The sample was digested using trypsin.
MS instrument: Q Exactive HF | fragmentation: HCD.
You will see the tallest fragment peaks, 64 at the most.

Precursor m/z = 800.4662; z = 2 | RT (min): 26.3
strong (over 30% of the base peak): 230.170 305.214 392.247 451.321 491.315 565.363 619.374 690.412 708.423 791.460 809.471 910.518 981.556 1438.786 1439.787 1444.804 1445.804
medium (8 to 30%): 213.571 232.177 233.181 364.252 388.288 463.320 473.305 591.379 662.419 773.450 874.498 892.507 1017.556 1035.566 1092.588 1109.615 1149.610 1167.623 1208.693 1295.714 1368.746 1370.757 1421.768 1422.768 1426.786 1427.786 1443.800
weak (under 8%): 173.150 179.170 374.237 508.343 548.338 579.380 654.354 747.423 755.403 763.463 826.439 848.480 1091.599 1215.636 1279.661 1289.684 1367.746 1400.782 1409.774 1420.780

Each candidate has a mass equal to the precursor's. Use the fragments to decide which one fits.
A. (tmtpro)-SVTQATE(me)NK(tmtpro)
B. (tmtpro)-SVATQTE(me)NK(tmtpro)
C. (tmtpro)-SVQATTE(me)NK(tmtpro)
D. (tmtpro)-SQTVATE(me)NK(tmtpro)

The answer is C. Totals of matched b and y ions: 12 for A, 12 for B, 16 for C and 10 for D.

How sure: 0.90
Fragment assignments:
ion	m/z
y1+	451.321
y2+	565.363
y3+	708.423
y4+	809.471
y5+	910.518
y6+	981.556
y7+	1109.615
y8+	1208.693
b1+	392.247
b2+	491.315
b3+	619.374
b4+	690.412
b5+	791.460
b6+	892.507
b7+	1035.566
b8+	1149.610
y2-NH3+	548.338
y7-H2O+	1091.599
y7-NH3+	1092.588
b2-H2O+	473.305
b5-H2O+	773.450
b6-H2O+	874.498
b7-H2O+	1017.556
a1+	364.252
a2+	463.320
a3+	591.379
a4+	662.419
a5+	763.463
cleaved tag	305.214